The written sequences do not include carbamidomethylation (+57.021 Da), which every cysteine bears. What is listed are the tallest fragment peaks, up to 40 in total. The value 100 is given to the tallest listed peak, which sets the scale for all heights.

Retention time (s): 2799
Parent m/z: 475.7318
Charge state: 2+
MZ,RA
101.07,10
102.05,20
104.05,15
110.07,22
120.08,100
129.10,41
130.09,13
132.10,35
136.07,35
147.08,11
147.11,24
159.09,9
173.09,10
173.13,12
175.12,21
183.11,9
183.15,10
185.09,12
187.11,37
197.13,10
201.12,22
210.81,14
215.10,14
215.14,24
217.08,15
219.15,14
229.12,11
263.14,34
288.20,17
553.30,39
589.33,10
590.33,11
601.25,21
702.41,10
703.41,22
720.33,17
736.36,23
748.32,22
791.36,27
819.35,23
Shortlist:
1) DVDRDFAL, 95%
Elemental formula: C41H63N11O15; Precursor mass error: -1.5 ppm; Bond coverage: 4 of 7; Observed mass: 949.449 Da; Cleavage: one end was not made by the enzyme; Order not shown by the fragments: D1-V2, D3-D5
Assigned peaks: 132.10 -> y1 | 736.36 -> y6 | 215.10 -> b2 | 601.25 -> b5 | 748.32 -> b6 | 819.35 -> b7 | 187.11 -> a2 | 720.33 -> a6 | 791.36 -> a7 | 120.08 -> immonium F

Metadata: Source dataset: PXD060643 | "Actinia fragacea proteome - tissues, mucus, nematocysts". Biological source: Actinia fragacea. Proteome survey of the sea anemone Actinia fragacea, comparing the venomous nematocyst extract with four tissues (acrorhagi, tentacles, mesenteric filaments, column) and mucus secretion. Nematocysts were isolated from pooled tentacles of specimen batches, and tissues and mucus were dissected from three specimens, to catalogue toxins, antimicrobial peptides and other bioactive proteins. Experimental condition: extract: SDT buffer protein extract, trypsin digest. Protein cleavage by trypsin. The fragmentation method was HCD, and the measurements were made on Q Exactive HF.